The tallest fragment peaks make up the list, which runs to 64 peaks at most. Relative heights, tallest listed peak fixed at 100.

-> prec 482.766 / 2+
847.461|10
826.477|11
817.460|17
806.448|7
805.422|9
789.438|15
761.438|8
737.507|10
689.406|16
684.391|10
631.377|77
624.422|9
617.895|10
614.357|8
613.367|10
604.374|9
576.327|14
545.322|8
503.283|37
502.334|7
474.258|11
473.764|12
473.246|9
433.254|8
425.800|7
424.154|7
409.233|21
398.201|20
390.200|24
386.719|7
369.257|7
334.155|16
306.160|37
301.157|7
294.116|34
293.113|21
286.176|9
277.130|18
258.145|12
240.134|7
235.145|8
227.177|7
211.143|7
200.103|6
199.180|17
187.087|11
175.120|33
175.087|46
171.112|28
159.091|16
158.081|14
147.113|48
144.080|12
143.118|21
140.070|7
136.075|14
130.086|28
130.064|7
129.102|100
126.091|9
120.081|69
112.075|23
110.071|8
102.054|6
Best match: FWKINEK (0.99)
Chemical formula: C47H69N11O11 | Calculated monoisotopic mass: 963.5178 Da | Neutral mass: 963.517 Da | Order not shown by the fragments: N5-E6
Matched peaks: y1 (147.113); y3 (390.200); y4 (503.283); y5 (631.377); y6 (817.460); y6++ (409.233); b2 (334.155); y1-H2O (129.102); y1-NH3 (130.086); y2-H2O (258.145); y5-H2O (613.367); y5-NH3 (614.357); a2 (306.160); precursor-H2O++ (473.764); precursor-NH3++ (474.258); Imm-E (102.054); Imm-F (120.081); Imm-W (159.091)

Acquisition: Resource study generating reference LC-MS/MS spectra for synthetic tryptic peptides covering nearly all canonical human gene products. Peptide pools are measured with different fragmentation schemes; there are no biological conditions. Experimental condition: run type: standard. Note that fragmentation was by HCD. These are synthetic peptides, not a digest.